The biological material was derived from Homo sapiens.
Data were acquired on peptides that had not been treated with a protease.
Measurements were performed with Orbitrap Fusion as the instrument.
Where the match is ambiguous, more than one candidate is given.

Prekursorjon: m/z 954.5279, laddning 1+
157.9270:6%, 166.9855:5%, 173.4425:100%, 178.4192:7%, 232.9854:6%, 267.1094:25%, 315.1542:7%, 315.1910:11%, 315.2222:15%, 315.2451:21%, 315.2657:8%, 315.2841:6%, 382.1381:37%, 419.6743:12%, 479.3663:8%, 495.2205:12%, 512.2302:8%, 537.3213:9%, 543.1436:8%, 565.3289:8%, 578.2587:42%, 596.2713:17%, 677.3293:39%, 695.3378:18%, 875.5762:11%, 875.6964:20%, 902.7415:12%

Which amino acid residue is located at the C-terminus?
L/I = leucine or isoleucine.

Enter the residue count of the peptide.
8 amino acid residues.

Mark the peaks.
267.11  b2
382.14  b3
495.22  b4
596.27  b5
695.34  b6
578.26  b5-H2O
677.33  b6-H2O

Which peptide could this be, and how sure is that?
HEDLTVKI 0.98

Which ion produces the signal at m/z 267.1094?
The ion b2 accounts for m/z 267.1094: the first 2 residues (HE), charge 1+.

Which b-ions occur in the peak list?
b2, b3, b4, b5 and b6.

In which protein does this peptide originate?
Serine/threonine-protein kinase B-raf (BRAF, P15056), residues 585 to 592.